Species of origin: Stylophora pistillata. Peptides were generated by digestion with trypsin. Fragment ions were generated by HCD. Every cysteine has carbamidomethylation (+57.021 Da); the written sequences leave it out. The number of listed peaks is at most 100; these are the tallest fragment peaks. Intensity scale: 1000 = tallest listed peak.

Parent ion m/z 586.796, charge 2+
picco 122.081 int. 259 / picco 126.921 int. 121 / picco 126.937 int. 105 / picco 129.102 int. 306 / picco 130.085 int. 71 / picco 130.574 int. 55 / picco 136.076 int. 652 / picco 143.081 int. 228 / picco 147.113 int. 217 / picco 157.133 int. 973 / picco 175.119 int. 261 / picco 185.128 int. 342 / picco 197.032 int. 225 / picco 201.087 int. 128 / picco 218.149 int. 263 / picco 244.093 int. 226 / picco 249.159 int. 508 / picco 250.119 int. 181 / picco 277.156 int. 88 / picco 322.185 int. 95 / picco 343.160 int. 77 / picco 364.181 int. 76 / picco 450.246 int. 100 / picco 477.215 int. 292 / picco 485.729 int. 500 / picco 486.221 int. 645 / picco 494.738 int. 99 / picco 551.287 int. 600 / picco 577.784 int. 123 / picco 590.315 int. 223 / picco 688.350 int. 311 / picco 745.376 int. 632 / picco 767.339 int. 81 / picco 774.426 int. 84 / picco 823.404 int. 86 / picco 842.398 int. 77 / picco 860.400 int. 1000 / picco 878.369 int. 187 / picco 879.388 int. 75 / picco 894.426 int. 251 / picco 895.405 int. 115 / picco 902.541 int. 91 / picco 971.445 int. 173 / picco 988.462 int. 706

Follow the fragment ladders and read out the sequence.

The neutral mass is 1171.577 Da for the 2+ precursor at m/z 586.796.

The y series goes from the C-terminus, and its starting value is water plus a proton (19.018):
y1 175.119: +156.101 = R
y2 322.185: +147.066 = F
y3 450.246: +128.061 = Q
y4 551.287: +101.041 = T
y5 688.350: +137.063 = H
y6 745.376: +57.026 = G
y7 860.400: +115.024 = D
y8 988.462: +128.062 = Q
Step from the final y ion to the whole peptide (MH+): 184.12 = possibly A + L/I (order not shown)

Sequence with mass gaps: <gap 184.12>QDGHTQFR.

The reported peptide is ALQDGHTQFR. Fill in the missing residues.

The gap of 184.12 is AL, calculated 184.121.
Total: 1171.573 Da calculated, 1171.577 Da from the precursor.

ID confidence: 99%
Peak identities: 175.119: y1, 322.185: y2, 450.246: y3, 551.287: y4, 688.350: y5, 745.376: y6, 860.400: y7, 988.462: y8, 494.738: y8++, 185.128: b2, 364.181: y6-H2O++, 842.398: y7-H2O, 971.445: y8-NH3, 485.729: y8-H2O++, 486.221: y8-NH3++, 157.133: a2, 577.784: precursor-H2O++, 244.093: internal QD